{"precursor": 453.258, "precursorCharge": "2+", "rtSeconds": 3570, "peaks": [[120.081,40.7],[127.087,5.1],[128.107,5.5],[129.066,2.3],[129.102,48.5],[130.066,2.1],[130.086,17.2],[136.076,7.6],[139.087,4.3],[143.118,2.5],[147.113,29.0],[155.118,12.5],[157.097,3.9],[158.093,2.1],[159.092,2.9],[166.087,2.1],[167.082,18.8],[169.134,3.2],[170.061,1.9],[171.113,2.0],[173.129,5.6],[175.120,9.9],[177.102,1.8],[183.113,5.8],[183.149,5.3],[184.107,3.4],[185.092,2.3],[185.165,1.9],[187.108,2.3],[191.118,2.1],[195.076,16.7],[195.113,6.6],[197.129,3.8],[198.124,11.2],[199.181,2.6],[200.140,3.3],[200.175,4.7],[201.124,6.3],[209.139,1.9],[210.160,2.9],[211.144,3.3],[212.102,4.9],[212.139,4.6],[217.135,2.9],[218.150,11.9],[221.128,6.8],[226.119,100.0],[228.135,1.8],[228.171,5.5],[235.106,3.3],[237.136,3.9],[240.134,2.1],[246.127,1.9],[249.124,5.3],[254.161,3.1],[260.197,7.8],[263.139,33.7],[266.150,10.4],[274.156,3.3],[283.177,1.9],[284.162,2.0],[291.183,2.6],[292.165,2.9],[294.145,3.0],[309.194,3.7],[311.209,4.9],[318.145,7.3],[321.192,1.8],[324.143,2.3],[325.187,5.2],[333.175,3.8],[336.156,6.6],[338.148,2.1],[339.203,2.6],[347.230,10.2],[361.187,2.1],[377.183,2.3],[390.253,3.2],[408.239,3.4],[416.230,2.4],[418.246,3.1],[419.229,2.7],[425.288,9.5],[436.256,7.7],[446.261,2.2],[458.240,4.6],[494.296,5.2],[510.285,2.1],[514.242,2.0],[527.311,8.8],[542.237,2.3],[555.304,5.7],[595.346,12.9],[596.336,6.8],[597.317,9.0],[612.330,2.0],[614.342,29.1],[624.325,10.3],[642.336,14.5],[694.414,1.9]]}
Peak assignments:
m/z 147.11: y1
m/z 260.20: y2
m/z 347.23: y3
m/z 494.30: y4
m/z 595.35: y5
m/z 694.41: y6
m/z 212.10: b2
m/z 129.10: y1-H2O
m/z 130.09: y1-NH3
m/z 195.08: b2-NH3
m/z 294.15: b3-NH3
m/z 127.09: a1
m/z 184.11: a2
m/z 283.18: a3
m/z 318.15: TFS-H2O internal
m/z 336.16: TFS internal
m/z 120.08: imm(F)
Rank 1: [Delta:H(2)C(2)]-QGVTFSLK [0.55]
Observed mass: 904.501 Da

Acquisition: The enzyme used for digestion was trypsin. Acquisition: HCD on Q Exactive.